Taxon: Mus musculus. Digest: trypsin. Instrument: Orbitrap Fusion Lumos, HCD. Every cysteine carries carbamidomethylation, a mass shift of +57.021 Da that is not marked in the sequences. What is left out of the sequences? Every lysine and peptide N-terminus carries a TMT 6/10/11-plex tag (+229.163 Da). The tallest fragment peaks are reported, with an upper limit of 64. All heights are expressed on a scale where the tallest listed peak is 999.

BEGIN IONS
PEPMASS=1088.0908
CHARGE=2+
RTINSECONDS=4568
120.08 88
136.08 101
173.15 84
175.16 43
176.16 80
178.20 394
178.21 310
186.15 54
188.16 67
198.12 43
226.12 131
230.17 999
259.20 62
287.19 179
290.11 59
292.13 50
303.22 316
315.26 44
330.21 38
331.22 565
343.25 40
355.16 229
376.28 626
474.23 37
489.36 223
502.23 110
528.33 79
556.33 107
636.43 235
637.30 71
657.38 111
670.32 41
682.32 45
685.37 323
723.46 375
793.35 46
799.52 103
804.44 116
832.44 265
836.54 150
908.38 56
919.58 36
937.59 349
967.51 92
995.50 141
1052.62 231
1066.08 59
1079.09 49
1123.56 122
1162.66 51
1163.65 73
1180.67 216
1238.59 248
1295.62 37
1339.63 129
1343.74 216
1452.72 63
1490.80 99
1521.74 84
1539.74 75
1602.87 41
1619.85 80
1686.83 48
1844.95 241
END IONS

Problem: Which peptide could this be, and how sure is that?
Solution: TPQEFYQDTLSFLK
Match confidence: 99%

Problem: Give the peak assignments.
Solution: 230.17 intact tag | 376.28 y1 | 331.22 b1 | 723.46 y4 | 937.59 y6 | 685.37 b4 | 303.22 a1 | 832.44 b5 | 1238.59 b8 | 1844.95 y13 | 636.43 y3 | 1052.62 y7 | 355.16 internal-PQE | 489.36 y2 | 1343.74 y9 | 1180.67 y8 | 836.54 y5 | 995.50 b6 | 226.12 internal-PQ | 1339.63 b9 | 1123.56 b7 | 804.44 a5 | 657.38 a4 | 502.23 internal-PQEF | 556.33 b3 | 136.08 imm(Y) | 1490.80 y10 | 967.51 a6 | 120.08 imm(F) | 1521.74 b11-H2O | 1619.85 y11 | 528.33 a3 | 1539.74 b11 | 1163.65 y8-NH3 | 1452.72 b10 | 1162.66 y8-H2O | 292.13 internal-YQ | 1079.09 parent-H2O^2 | 1686.83 b12 | 793.35 internal-PQEFYQ | 198.12 internal-PQ-CO | 919.58 y6-H2O

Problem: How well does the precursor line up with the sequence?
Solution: The calculated m/z comes out at 1088.0905, for an error of +0.2 ppm.